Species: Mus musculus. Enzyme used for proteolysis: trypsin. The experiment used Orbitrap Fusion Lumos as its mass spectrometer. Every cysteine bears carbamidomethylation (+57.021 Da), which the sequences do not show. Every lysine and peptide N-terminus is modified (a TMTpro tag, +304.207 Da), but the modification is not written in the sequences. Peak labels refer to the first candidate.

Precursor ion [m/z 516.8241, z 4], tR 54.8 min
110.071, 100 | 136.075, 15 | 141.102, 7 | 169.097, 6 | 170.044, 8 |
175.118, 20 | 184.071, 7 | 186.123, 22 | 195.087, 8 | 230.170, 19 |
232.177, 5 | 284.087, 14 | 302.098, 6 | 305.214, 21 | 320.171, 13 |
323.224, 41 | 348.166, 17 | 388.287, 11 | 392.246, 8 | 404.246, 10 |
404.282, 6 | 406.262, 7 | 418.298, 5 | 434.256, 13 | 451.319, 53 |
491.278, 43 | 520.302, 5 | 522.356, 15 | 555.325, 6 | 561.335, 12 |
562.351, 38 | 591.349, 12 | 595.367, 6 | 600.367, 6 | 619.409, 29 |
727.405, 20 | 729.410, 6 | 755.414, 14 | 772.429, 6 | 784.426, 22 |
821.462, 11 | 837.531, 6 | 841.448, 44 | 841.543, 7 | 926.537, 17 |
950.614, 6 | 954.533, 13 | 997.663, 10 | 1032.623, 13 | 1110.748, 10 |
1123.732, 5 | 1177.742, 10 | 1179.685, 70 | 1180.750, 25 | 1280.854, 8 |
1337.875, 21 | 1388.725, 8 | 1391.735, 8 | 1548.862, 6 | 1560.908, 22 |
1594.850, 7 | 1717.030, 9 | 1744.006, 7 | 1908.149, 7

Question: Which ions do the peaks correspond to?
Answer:
451.319,y1 +K
997.663,y3 +NK
1110.748,y4 +I
1280.854,y6 +GL
1337.875,y7 +G
434.256,b1 +E
491.278,b2 +G
727.405,b4 +VH
784.426,b5 +G
841.448,b6 +G
954.533,b7 +L
406.262,a1
562.351,a3
926.537,a7
110.071,H immonium
305.214,intact tag

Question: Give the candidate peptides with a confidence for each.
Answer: EGVHGGLINKK
Reliability: 99%
Lower-ranked matches: n/a